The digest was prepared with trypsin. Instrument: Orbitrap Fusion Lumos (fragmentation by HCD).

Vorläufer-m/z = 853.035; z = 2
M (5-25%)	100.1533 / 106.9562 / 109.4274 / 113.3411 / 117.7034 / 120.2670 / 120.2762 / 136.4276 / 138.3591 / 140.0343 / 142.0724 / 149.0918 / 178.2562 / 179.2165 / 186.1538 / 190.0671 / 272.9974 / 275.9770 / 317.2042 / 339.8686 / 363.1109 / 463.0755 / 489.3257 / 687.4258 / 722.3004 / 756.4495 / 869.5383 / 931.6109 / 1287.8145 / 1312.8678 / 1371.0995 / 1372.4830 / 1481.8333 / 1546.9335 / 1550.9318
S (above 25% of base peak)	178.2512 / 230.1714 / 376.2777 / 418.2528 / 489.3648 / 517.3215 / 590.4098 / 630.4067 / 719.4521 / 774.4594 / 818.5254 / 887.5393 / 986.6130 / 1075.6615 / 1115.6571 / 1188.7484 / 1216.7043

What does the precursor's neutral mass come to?
Taking the proton mass 1.00728 off the m/z and then multiplying by 2 gives 1704.055 Da.

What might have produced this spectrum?
(tmt)-STVIGSIVETIK(tmt) [secure]

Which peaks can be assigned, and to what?
230.1714 (whole tag) | 317.2042 (b1+) | 376.2777 (y1+) | 418.2528 (b2+) | 489.3257 (a3+) | 489.3648 (y2+) | 517.3215 (b3+) | 590.4098 (y3+) | 630.4067 (b4+) | 687.4258 (b5+) | 719.4521 (y4+) | 756.4495 (b6-H2O+) | 774.4594 (b6+) | 818.5254 (y5+) | 869.5383 (b7-H2O+) | 887.5393 (b7+) | 931.6109 (y6+) | 986.6130 (b8+) | 1075.6615 (y8+) | 1115.6571 (b9+) | 1188.7484 (y9+) | 1216.7043 (b10+) | 1287.8145 (y10+)

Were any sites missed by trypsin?
There are none.